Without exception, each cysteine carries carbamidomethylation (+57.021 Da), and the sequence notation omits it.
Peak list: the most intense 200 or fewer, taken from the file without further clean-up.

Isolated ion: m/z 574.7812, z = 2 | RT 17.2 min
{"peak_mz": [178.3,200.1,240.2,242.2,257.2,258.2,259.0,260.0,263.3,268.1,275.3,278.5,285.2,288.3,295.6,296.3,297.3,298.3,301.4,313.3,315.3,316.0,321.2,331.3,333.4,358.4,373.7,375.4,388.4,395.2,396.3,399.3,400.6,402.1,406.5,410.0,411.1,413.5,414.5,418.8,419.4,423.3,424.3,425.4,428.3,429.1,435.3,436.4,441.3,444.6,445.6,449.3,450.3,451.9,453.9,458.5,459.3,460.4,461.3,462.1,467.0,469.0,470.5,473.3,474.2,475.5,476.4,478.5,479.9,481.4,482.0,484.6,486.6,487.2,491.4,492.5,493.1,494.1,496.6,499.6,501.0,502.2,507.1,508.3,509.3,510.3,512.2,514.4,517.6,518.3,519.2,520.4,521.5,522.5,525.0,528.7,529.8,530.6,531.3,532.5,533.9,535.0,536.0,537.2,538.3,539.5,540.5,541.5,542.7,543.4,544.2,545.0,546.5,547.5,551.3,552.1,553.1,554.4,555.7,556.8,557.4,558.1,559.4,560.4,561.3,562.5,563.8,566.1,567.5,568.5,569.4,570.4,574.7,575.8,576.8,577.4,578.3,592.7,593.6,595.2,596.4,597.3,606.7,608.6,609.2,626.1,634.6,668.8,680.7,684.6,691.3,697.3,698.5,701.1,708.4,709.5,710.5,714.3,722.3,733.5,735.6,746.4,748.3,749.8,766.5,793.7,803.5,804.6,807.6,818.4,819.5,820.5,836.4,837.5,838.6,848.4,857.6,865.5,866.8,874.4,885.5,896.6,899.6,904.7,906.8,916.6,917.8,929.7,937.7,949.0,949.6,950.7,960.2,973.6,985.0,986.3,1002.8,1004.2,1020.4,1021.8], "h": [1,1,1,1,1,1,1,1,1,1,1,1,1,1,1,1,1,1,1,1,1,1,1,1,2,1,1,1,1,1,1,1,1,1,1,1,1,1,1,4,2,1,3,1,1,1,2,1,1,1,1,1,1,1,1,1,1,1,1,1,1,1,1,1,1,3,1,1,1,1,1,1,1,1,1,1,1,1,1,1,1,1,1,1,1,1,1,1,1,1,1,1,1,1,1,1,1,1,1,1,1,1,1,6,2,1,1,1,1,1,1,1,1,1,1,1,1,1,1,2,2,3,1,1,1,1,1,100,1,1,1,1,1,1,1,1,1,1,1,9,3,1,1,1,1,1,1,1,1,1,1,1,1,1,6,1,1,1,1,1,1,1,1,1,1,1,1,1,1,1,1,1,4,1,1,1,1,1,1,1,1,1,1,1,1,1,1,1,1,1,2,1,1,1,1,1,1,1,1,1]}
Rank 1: QAIQICCQK [99%]
Formula: C46H81N15O15S2
Mass error: +0.0 ppm
Share of listed intensity explained: 68%
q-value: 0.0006
Precursor neutral mass: 1147.548 Da
Peak annotations: 418.8 is y6++, 424.3 is b4-NH3+, 425.4 is b4-NH3+ 13C, 435.3 is y3+, 436.4 is y3+ 13C, 475.5 is y7++, 537.2 is b5-NH3+, 538.3 is b5-NH3+ 13C, 566.1 is p-H2O++, 595.2 is y4+, 596.4 is y4+ 13C, 708.4 is y5+, 709.5 is y5+ 13C, 836.4 is y6+, 837.5 is y6+ 13C

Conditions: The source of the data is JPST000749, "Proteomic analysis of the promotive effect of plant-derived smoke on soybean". Experimental condition: organism: Glycine max (soybean). Protease: trypsin. Spectrometer: LTQ Orbitrap. MS2 resolution: low (0.5 m/z tolerance).